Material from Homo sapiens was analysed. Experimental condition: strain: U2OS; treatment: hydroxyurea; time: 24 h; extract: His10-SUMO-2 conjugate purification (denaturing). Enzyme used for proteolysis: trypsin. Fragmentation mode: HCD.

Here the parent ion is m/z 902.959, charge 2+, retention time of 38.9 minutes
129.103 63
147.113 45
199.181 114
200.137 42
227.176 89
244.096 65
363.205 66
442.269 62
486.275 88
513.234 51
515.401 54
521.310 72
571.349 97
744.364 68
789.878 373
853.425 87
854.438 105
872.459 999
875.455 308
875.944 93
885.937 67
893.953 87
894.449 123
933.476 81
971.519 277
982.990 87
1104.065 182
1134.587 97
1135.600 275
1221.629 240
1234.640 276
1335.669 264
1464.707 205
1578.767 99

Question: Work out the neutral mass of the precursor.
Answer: 1803.903 Da, i.e. (m/z − 1.00728) × 2.

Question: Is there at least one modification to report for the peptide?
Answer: Nope.

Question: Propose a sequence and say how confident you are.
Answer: LLNENSYVPREAGSQK - 90%

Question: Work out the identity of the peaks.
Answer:
- 147.113: y1
- 872.459: y8
- 971.519: y9
- 486.275: y9(2+)
- 1134.587: y10
- 1221.629: y11
- 1335.669: y12
- 1464.707: y13
- 1578.767: y14
- 789.878: y14(2+)
- 227.176: b2
- 933.476: b8
- 129.103: y1-H2O
- 854.438: y8-H2O
- 199.181: a2
- 893.953: prec-H2O(2+)
- 894.449: prec-NH3(2+)
- 244.096: internal NE

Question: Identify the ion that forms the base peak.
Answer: m/z 872.459 corresponds to y8, i.e. the last 8 residues (PREAGSQK), charge 1+.

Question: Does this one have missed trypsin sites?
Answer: 1 skipped, after R10.

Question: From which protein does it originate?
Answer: Transferrin receptor protein 1 (TFRC, P02786), residues 146 to 161.